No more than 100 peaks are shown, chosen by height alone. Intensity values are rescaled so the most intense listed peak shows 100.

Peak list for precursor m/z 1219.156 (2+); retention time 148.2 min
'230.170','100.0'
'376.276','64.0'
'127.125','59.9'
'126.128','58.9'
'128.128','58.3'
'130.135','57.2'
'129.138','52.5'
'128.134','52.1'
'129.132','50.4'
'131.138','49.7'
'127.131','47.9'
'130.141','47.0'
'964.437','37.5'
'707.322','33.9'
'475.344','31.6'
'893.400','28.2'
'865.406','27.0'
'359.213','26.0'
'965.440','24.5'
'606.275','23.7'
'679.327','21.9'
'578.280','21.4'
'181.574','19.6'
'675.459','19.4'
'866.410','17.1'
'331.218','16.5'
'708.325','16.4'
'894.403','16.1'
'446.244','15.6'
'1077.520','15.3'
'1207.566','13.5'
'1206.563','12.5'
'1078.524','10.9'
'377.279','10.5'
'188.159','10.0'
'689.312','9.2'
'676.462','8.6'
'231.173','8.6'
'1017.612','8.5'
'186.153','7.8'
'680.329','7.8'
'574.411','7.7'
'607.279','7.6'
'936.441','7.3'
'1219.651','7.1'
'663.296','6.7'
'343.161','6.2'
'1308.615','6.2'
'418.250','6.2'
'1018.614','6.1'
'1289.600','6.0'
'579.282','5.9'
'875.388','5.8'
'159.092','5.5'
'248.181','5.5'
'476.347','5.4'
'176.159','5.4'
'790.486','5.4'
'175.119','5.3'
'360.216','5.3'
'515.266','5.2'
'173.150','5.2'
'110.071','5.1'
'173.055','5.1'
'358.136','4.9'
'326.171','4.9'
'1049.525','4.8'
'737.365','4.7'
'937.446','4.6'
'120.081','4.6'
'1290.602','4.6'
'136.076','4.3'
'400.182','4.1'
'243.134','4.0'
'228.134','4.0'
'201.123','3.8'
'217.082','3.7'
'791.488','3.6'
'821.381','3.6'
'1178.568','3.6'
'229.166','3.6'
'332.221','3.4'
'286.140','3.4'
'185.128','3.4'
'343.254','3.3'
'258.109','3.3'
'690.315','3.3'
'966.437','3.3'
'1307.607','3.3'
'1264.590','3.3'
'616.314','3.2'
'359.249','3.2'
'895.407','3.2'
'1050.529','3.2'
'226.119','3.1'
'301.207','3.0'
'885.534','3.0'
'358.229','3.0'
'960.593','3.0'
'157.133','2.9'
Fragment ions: y1 +K[+229.1629] (376.28); y2 +V (475.34); y3 +V (574.41); y4 +T (675.46); y5 +D (790.49); y7 +GL (960.59); y8 +G (1017.61); b1 +[+229.1629]-E (359.21); b2 +S (446.24); b3 +C[+57.0215] (606.28); b4 +T (707.32); b5 +W (893.40); b6 +A (964.44); b7 +L (1077.52); b8 +E (1206.56); b9 +T (1307.61); y1-NH3 (359.25); b4-H2O (689.31); b5-H2O (875.39); b9-H2O (1289.60); a1 (331.22); a2 (418.25); a3 (578.28); a4 (679.33); a5 (865.41); a6 (936.44); a7 (1049.53); a8 (1178.57); int. AL-CO (157.13); int. AL (185.13); int. TV (201.12); int. DT (217.08); int. LGG (228.13); int. LE (243.13); int. GLD (286.14); int. GGLD (343.16); immonium W (159.09); intact tag (230.17); tag reporter (126.13); tag reporter (127.13); tag reporter (127.13); tag reporter (128.13); tag reporter (128.13); tag reporter (129.13); tag reporter (129.14); tag reporter (130.14); tag reporter (130.14); tag reporter (131.14); intact tag+i (231.17); a1+i (332.22); b1+i (360.22); y1+i (377.28); y2+i (476.35); a3+i (579.28); b3+i (607.28); y4+i (676.46); a4+i (680.33); b4-H2O+i (690.32); b4+i (708.33); y5+i (791.49); a5+i (866.41); b5+i (894.40); b5+2i (895.41); a6+i (937.45); b6+i (965.44); b6+2i (966.44); y8+i (1018.61); a7+i (1050.53); b7+i (1078.52); b8+i (1207.57); b9-H2O+i (1290.60)
Peptide candidates:
#1 [+229.1629]-ESC[+57.0215]TWALETLGGLDTVVK[+229.1629] (prob. 0.99)
PTMs: a TMT 6/10/11-plex tag on the N-terminus, carbamidomethylation on C3 and a TMT 6/10/11-plex tag on K18
Formula: C102[13C]8H179N23[15N]2O34S
Cleavages seen: 16 of 17
Source protein: Brefeldin A-inhibited guanine nucleotide-exchange protein 3 (Arfgef3, Q3UGY8)
Location: 22-39
Order taken from the database: G12-L13

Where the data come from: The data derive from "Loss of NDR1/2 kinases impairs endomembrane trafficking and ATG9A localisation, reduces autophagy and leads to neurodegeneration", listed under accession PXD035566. Sample organism: Mus musculus. The sample: strain: C57BL/6J background; material: hippocampus; time: postnatal day 20; extract: total proteome (phospho-enrichment flow-through), high-pH reversed-phase fraction; tmt mix: 5 control and 5 Ndr1/2 double knockout hippocampi; fraction: high-pH fraction 4. Protease used: trypsin. Setup: Orbitrap Eclipse, HCD.